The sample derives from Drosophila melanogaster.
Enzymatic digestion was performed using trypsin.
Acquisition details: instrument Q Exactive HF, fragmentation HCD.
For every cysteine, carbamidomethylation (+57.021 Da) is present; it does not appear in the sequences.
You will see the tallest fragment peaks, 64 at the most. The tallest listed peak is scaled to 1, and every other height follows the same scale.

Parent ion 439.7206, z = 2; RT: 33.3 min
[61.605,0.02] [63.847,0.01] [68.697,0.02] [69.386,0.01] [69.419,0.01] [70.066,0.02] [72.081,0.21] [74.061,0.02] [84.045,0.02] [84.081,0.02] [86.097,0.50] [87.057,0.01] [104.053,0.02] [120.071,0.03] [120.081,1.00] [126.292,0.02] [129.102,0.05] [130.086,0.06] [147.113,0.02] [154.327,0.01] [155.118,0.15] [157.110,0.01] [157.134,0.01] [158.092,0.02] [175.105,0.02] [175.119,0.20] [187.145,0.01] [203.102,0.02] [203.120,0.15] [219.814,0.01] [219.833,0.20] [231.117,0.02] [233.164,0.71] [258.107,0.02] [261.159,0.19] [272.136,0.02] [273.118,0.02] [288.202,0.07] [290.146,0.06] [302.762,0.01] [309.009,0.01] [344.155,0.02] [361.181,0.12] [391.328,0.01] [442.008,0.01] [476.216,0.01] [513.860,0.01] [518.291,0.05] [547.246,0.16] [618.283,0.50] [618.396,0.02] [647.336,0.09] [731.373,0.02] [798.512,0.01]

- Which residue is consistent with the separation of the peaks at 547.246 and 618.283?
  Subtraction gives 71.037, which matches the residue mass of alanine (A) (71.037).

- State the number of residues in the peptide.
  Length: 8 residues.

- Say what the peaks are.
  175.119: y1 +R, 290.146: y2 +D, 361.181: y3 +A, 547.246: y5 +GE, 618.283: y6 +A, 731.373: y7 +L, 261.159: b2 +FL, 157.110: y1-H2O, 158.092: y1-NH3, 272.136: y2-H2O, 273.118: y2-NH3, 344.155: y3-NH3, 233.164: a2, 258.107: int AGE, 84.045: imm E-H2O, 86.097: imm L/I, 120.081: imm F

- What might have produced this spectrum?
  FLAGEADR
Est. probability: 99%

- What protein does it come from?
  IP16008p (CG4898-RF, Q058U3), residues 153 to 160.

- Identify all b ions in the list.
  b2.

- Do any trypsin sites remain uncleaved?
  No missed sites.

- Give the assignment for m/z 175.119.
  The ion y1 gives the peak at m/z 175.119; it corresponds to the last residue (R), charge 1+.